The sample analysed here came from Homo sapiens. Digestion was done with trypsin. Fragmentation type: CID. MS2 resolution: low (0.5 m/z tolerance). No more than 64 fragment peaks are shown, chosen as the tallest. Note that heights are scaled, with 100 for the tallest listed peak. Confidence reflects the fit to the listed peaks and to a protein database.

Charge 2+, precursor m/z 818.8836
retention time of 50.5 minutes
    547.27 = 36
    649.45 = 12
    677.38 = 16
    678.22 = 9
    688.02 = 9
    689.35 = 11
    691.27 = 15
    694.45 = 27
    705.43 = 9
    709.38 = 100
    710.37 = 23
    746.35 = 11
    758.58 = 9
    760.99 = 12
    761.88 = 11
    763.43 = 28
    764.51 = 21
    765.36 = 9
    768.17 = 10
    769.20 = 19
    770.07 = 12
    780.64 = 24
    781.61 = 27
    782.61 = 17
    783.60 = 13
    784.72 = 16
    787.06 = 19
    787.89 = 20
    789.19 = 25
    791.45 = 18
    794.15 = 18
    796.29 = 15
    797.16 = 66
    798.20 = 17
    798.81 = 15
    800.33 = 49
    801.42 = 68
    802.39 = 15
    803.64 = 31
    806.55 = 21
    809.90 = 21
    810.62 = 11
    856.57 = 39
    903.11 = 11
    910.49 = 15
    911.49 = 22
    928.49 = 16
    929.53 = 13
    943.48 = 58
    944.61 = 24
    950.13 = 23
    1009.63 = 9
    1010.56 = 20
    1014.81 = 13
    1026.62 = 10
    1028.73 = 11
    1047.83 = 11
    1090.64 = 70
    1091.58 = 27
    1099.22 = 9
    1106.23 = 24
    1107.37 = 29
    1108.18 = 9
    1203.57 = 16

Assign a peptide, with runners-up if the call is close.
DFGNLFSFPSYSQK
Estimated confidence: 99%

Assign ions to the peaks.
m/z 709.38: y(6)
m/z 856.57: y(7)
m/z 943.48: y(8)
m/z 1090.64: y(9)
m/z 1203.57: y(10)
m/z 547.27: b(5)
m/z 694.45: b(6)
m/z 781.61: b(7)
m/z 928.49: b(8)
m/z 677.38: b(6)-NH3
m/z 763.43: b(7)-H2O
m/z 910.49: b(8)-H2O
m/z 911.49: b(8)-NH3
m/z 809.90: precursor-H2O^2+
m/z 710.37: y(6) 13C
m/z 782.61: b(7) 13C
m/z 944.61: y(8) 13C
m/z 1091.58: y(9) 13C

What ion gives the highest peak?
For m/z 709.38, the assignment is y(6): the last 6 residues (PSYSQK), charge 1+.